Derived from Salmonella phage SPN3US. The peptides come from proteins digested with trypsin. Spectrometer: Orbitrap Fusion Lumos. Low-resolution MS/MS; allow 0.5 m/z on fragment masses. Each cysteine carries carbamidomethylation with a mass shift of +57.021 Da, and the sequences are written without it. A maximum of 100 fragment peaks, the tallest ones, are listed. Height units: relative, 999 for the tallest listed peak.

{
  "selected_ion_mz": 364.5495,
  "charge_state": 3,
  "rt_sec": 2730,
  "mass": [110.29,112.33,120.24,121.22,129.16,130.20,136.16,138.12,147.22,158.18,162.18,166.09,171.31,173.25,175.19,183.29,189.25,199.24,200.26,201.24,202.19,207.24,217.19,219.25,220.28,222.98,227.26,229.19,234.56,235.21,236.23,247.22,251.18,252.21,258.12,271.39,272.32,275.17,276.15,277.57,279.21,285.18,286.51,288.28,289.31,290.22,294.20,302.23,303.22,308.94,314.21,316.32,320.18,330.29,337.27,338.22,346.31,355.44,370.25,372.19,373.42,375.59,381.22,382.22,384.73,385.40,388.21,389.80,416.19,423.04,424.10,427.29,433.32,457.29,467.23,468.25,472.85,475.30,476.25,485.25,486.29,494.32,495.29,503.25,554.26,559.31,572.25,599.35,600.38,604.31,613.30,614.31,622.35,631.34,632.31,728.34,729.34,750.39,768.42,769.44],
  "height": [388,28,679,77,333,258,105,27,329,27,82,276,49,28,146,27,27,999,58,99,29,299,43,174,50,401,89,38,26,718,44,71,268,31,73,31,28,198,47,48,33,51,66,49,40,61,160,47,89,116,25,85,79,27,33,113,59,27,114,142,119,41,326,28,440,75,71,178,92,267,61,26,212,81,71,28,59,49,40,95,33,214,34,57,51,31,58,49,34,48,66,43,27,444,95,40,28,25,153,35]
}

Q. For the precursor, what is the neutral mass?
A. Computed: 1090.627 Da. Method: (m/z − 1.00728) × 3.

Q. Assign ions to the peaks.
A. [(120.24, "imm(F)"), (129.16, "y1-H2O"), (147.22, "y1"), (199.24, "a2"), (227.26, "b2"), (294.20, "y2"), (316.32, "y5++"), (381.22, "y3"), (382.22, "y3 isotope"), (384.73, "y6++"), (433.32, "y7++"), (494.32, "y4"), (495.29, "y4 isotope"), (631.34, "y5"), (632.31, "y5 isotope"), (768.42, "y6"), (769.44, "y6 isotope")]

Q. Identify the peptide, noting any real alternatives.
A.
1. LIPHHLSFK, probability 0.99

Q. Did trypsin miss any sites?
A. Zero.